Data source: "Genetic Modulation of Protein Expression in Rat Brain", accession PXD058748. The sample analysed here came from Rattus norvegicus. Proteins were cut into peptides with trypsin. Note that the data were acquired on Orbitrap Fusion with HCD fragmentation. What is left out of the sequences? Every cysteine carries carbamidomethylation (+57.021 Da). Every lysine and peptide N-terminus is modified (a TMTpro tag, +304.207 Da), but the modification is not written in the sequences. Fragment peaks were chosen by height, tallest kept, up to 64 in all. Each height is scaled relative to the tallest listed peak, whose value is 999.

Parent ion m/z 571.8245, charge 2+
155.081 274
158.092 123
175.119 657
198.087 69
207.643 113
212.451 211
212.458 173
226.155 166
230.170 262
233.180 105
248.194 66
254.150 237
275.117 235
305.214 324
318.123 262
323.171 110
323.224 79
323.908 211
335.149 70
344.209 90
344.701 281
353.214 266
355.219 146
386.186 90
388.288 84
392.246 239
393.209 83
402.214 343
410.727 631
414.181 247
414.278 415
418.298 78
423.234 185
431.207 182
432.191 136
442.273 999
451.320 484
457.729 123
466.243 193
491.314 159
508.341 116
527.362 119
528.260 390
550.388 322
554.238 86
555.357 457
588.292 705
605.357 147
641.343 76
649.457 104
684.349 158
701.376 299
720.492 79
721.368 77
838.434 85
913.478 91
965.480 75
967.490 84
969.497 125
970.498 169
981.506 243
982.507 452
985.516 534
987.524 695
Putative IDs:
- HLPGVCR, very likely, 95%
PTMs: only the fixed ones
Theoretical neutral mass: 1141.6351 Da
Mass error: -0.6 ppm
Matched intensity: 35%
Bonds covered: 5 of 6
Measured neutral mass: 1141.634 Da
What each peak is:
| m/z | ion |
|---|---|
| 158.092 | y1-17 |
| 175.119 | y1 |
| 254.150 | int(PGV) |
| 305.214 | intact tag |
| 318.123 | y2-17 |
| 335.149 | y2 |
| 355.219 | b4^2 |
| 414.181 | int(PGVC) |
| 414.278 | a1 |
| 442.273 | b1 |
| 527.362 | a2 |
| 555.357 | b2 |
| 588.292 | y5 |
| 684.349 | y6-17 |
| 701.376 | y6 |